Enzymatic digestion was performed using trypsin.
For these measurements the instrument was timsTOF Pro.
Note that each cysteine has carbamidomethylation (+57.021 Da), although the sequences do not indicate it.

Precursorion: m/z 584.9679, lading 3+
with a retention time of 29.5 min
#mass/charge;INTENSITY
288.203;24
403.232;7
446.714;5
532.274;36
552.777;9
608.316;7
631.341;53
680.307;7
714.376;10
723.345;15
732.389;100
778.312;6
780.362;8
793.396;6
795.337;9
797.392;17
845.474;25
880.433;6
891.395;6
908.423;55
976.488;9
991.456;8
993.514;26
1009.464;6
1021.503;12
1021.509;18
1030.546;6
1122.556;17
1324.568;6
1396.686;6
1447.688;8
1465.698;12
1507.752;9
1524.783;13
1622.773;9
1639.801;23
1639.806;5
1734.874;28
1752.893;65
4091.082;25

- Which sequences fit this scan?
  {"LDKNHDGQITVEDLR": "very high, 99%"}

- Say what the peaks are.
  y6 (732.389); prec (1752.893); b8 (908.423); y5 (631.341); y4 (532.274); a9 (993.514); y7 (845.474); y2 (288.203); y14 (1639.801); b9 (1021.509); b10 (1122.556); b6 (723.345); y13 (1524.783); b13 (1465.698); y6-H2O (714.376); y14-NH3 (1622.773); y13-NH3 (1507.752); b10-H2O(2+) (552.777); b13-H2O (1447.688); b7 (780.362); y3 (403.232); b5 (608.316); b8-NH3 (891.395); y9 (1030.546); y12 (1396.686); a8 (880.433)

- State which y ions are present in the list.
  y2, y3, y4, y5, y6, y7, y9, y12, y13 and y14.

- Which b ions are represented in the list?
  b5, b6, b7, b8, b9, b10 and b13.

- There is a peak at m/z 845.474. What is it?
  m/z 845.474 corresponds to y7, i.e. the last 7 residues (ITVEDLR), charge 1+.